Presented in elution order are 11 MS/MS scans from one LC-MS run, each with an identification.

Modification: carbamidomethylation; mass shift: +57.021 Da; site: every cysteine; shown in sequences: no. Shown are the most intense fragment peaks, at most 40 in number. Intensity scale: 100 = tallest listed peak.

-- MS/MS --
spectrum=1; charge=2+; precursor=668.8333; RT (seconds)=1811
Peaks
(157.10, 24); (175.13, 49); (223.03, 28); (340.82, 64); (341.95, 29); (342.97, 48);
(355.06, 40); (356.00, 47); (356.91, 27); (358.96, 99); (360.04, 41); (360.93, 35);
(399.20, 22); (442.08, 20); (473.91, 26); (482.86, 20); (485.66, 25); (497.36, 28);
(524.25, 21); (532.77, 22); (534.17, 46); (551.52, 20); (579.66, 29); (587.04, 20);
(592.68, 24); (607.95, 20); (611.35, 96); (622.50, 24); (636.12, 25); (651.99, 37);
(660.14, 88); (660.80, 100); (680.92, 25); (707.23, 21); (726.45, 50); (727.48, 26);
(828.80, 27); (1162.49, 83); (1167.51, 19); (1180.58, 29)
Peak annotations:
y1	175.13
y4	524.25
y8²⁺	442.08
y11	1180.58
b11	1162.49
y1-H2O	157.10
y5 or b6	611.35
y6 or b7	726.45
p-H2O²⁺	660.14
p-NH3²⁺	660.80
Likeliest peptide: RQGLVGDSFSDR (confident)
Theoretical neutral mass: 1335.6531 Da; Error: -0.8 ppm; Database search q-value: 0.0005; Organism: Methylorubrum extorquens; Order not shown by the fragments: Q2-L4, V5-S8, F9-D11

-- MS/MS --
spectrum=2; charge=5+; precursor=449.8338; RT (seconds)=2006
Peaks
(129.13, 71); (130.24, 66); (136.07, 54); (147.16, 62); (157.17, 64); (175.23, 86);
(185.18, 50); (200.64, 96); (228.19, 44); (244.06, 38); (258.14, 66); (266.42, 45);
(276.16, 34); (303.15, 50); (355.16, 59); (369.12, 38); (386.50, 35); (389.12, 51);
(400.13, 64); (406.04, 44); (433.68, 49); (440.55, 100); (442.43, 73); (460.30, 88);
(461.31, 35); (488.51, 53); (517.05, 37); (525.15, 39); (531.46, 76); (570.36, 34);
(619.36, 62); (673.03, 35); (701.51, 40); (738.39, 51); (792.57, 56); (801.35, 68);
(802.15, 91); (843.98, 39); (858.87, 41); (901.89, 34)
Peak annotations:
y1	147.16
y2	276.16
y3	389.12
y4	460.30
y5	531.46
y7	701.51
y13²⁺	673.03
b4	442.43
b5	570.36
b15²⁺	801.35
y1-H2O	129.13
y4 isotope	461.31
Likeliest peptide: ADRVQTTEEAAERSGLAALEK (confident)
Theoretical neutral mass: 2244.1346 Da; Error: -0.9 ppm; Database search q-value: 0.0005; Organism: Methylorubrum extorquens; Order not shown by the fragments: A1-V4, T6-E8, E9-S14

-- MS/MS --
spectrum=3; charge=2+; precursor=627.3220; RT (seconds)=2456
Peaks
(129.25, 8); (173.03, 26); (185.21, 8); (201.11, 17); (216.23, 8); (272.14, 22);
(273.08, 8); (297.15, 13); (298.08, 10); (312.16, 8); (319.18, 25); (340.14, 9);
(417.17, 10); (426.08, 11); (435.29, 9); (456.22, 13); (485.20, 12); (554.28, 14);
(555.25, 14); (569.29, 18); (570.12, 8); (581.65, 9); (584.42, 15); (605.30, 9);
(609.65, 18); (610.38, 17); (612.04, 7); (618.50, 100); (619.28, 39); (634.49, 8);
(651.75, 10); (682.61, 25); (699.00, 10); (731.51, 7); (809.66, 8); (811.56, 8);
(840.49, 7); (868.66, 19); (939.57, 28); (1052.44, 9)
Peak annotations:
y3	319.18
y4	456.22
y5	569.29
y7	811.56
y8	939.57
b2-H2O	297.15
b3-NH3	426.08
b4-H2O	554.28
p-H2O²⁺	618.50
y5 isotope	570.12
Likeliest peptide: QWQELLHGSR (confident)
Theoretical neutral mass: 1252.6313 Da; Error: -1.5 ppm; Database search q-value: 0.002; Order not shown by the fragments: Q1-W2, E4-L5, G8-R10

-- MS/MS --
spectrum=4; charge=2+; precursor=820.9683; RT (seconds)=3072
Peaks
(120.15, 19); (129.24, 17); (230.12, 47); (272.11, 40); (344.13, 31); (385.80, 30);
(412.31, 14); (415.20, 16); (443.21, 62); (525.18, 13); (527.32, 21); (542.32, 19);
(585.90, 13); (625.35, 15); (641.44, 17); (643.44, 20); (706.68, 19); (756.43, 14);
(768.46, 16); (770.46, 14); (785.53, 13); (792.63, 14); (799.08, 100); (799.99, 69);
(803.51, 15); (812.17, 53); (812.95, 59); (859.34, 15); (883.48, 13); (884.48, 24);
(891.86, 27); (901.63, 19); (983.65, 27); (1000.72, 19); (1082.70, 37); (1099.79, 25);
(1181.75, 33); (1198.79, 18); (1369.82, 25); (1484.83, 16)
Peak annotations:
y2	272.11
y7	901.63
y8	1000.72
y9	1099.79
y10	1198.79
y12²⁺	706.68
y13²⁺	770.46
b2	230.12
b3	344.13
b4	443.21
b5	542.32
b6	641.44
b12	1369.82
y5-NH3	625.35
y6-NH3	756.43
y7-H2O	883.48
y7-NH3	884.48
y8-NH3	983.65
y9-NH3	1082.70
y10-NH3	1181.75
b5-NH3	525.18
a4	415.20
p-H2O²⁺	812.17
p-NH3²⁺	812.95
Likeliest peptide: TQNVVVVQMITRPR (confident)
Theoretical neutral mass: 1639.9192 Da; Error: +1.7 ppm; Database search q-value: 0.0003; Organism: Methylorubrum extorquens; Order not shown by the fragments: Q8-R12, P13-R14

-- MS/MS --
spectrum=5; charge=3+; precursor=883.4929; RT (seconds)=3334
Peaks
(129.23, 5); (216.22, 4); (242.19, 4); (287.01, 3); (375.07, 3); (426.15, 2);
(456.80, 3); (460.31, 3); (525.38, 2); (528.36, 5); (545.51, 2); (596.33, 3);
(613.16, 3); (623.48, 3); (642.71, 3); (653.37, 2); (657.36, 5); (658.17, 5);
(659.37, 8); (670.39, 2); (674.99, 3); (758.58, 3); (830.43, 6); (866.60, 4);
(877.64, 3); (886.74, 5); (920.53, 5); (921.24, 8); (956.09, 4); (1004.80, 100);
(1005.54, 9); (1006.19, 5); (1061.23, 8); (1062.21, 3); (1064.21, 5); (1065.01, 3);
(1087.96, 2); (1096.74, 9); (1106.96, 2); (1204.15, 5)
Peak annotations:
y7	653.37
y14²⁺	659.37
y20²⁺	920.53
y21²⁺	956.09
y22²⁺	1004.80
y24²⁺	1096.74
y26²⁺	1204.15
b2	242.19
b14-H2O²⁺	657.36
Likeliest peptide: IQSQALPAPGPALSPRPGAVSAAPAAPR (fairly confident)
Theoretical neutral mass: 2647.4558 Da; Error: +0.4 ppm; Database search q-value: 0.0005; Order not shown by the fragments: I1-Q2, S3-Q4, A5-L6, P9-S14, P15-S21, A22-R28

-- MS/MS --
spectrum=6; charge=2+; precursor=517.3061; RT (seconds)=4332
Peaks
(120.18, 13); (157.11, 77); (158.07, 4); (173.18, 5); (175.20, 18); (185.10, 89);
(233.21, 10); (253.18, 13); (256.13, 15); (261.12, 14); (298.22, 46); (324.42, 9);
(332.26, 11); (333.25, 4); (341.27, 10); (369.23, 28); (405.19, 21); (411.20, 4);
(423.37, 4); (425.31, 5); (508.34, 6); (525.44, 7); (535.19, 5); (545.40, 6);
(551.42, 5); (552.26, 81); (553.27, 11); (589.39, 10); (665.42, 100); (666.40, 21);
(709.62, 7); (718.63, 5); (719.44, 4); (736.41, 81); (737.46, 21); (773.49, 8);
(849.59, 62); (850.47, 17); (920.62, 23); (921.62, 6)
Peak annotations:
y1	175.20
y3	405.19
y4	552.26
y5	665.42
y6	736.41
y7	849.59
y7²⁺	425.31
y8	920.62
b2	185.10
b3	298.22
b4	369.23
y4-NH3	535.19
y5-H2O²⁺	324.42
a2	157.11
a4	341.27
p-H2O²⁺	508.34
immonium F	120.18
y4 isotope	553.27
y5 isotope	666.40
y6 isotope	737.46
y7 isotope	850.47
y8 isotope	921.62
Likeliest peptide: LALALFTER (confident)
Theoretical neutral mass: 1032.5968 Da; Error: +0.8 ppm; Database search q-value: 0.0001; Order not shown by the fragments: T7-E8

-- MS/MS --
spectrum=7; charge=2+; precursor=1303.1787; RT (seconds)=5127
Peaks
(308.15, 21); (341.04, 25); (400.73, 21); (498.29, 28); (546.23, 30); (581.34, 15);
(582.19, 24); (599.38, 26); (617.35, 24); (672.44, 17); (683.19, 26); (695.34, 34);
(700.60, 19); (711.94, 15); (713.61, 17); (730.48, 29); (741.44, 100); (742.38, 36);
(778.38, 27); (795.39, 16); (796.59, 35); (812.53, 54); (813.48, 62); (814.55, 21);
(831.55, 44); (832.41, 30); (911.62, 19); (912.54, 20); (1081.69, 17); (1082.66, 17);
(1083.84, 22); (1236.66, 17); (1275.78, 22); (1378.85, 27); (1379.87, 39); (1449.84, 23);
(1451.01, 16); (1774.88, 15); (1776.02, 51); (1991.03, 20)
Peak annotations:
y7	741.44
y8	812.53
y9	911.62
y11	1081.69
y14	1378.85
y15	1449.84
y18	1774.88
b5	546.23
b6	617.35
b7	730.48
b8	831.55
b6-H2O	599.38
b8-H2O	813.48
b18-H2O	1776.02
y7 isotope	742.38
b8-H2O isotope	814.55
b8 isotope	832.41
y15 isotope	1451.01
Likeliest peptide: TSQNDALTPVEAPAEAVVAPADLVAR (fairly confident)
Theoretical neutral mass: 2604.3395 Da; Error: +1.3 ppm; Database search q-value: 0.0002; Organism: Methylorubrum extorquens; Order not shown by the fragments: T1-D5, P9-E11, P13-E15, A16-V17, P20-R26

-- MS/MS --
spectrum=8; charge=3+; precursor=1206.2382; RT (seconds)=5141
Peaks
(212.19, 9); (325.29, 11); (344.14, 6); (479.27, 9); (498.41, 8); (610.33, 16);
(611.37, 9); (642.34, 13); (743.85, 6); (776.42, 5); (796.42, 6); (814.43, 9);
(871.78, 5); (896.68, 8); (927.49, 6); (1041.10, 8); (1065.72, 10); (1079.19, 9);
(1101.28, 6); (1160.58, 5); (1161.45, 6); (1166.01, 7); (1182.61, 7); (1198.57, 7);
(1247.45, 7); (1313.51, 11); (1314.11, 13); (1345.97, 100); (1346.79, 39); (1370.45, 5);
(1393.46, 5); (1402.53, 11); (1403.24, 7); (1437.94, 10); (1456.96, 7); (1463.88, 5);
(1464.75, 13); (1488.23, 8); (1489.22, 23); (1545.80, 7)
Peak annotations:
y9	1065.72
y13	1463.88
y20²⁺	1079.19
y21²⁺	1160.58
y23²⁺	1247.45
y25²⁺	1345.97
y26²⁺	1402.53
y27²⁺	1437.94
y28²⁺	1488.23
b6	642.34
b8	814.43
b9	927.49
b8-H2O	796.42
a12	1182.61
Likeliest peptide: MGEPNLTALPVSSYSATFTVSPEGDGSKVEWM(ox)GR (fairly confident)
Theoretical neutral mass: 3615.6861 Da; Error: +1.8 ppm; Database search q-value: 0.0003; Order not shown by the fragments: M1-L6, P10-V11, S15-S21, P22-D25, G26-R34

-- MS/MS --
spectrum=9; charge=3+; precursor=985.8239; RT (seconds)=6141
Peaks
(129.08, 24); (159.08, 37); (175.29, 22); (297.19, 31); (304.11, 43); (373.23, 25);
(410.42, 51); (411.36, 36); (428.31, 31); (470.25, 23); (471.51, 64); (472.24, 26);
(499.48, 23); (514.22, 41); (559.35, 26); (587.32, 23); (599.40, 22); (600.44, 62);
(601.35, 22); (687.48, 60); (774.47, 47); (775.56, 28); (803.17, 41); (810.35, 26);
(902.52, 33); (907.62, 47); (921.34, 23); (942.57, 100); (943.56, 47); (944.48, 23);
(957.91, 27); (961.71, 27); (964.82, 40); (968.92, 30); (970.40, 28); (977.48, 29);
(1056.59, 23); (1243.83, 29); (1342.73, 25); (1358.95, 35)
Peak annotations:
y1	175.29
y2	304.11
y6	600.44
y7	687.48
y8	774.47
y10	942.57
y11	1056.59
y14	1342.73
b2	129.08
b5	559.35
b8	902.52
y4-H2O	428.31
immonium W	159.08
y6 isotope	601.35
y8 isotope	775.56
y10 isotope	943.56
Likeliest peptide: GADWEPFVVTDGLLITGQNPASSGPAAER (fairly confident)
Theoretical neutral mass: 2954.4410 Da; Error: +3.0 ppm; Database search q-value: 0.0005; Order not shown by the fragments: G1-A2, D3-E5, P6-V8, V9-I15, T16-Q18, P20-A21, G24-A27

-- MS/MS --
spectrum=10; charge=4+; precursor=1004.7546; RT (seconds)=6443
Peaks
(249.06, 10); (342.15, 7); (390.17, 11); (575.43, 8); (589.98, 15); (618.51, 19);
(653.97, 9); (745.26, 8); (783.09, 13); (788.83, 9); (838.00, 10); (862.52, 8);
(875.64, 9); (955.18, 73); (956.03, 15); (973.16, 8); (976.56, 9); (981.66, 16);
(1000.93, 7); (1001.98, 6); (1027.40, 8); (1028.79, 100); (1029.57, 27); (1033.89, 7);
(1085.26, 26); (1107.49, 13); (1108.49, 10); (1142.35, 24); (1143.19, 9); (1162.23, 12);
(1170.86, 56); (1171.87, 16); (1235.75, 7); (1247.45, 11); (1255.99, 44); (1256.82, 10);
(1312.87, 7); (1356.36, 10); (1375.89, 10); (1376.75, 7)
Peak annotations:
y3	390.17
y15²⁺	788.83
y16²⁺	862.52
y18²⁺	955.18
y19²⁺	1028.79
y20²⁺	1085.26
y21²⁺	1142.35
y22²⁺	1170.86
y24²⁺	1255.99
b6	575.43
b10	976.56
b11	1107.49
b12²⁺	589.98
b13	1235.75
b14²⁺	653.97
a2	249.06
b13²⁺ or a7	618.51
y38³⁺ or y24-NH3²⁺	1247.45
b11 isotope	1108.49
Likeliest peptide: YIGAGLACLGMAGASIGLGNLFGQFYAGALRNPSAADSQR (fairly confident)
Theoretical neutral mass: 4014.9833 Da; Error: +1.5 ppm; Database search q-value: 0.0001; Organism: Methylorubrum extorquens; Order not shown by the fragments: Y1-L6, A7-G10, S15-I16, G17-L18, G23-Q24, Y26-D37, S38-R40

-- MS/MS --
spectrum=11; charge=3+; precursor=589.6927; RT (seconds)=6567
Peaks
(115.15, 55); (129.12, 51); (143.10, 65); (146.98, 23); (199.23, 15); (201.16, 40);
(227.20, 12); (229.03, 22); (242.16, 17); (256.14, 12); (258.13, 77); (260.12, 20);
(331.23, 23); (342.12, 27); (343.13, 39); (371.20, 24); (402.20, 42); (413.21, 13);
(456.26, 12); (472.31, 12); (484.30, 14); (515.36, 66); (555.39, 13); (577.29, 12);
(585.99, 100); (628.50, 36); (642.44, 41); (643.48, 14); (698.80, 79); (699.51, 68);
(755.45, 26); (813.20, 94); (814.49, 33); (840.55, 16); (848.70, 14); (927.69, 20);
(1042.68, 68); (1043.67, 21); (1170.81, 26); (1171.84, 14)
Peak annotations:
y1	146.98
y2	260.12
y3	331.23
y4	402.20
y5	515.36
y6	628.50
y7	699.51
y8	814.49
y9	927.69
y10	1042.68
y11	1170.81
y11²⁺	585.99
y12²⁺	642.44
y13²⁺	698.80
y14²⁺	755.45
y15²⁺	813.20
y16²⁺	848.70
b2	143.10
b3	258.13
b4	371.20
b5	484.30
b8	840.55
y1-H2O	129.12
y2-H2O	242.16
a2	115.15
a5	456.26
y10 isotope	1043.67
y11 isotope	1171.84
Likeliest peptide: AADILIKDLDALLAALK (confident)
Theoretical neutral mass: 1766.0553 Da; Error: +0.5 ppm; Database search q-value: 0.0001; Order not shown by the fragments: none

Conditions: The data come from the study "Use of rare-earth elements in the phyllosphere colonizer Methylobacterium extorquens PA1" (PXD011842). organism=Methylorubrum extorquens PA1. Conditions of this sample: strain: PA1; material: bacterial cells. Digest: trypsin. Instrument and fragmentation method: Orbitrap Fusion, HCD. Low-resolution MS/MS; allow 0.5 m/z on fragment masses.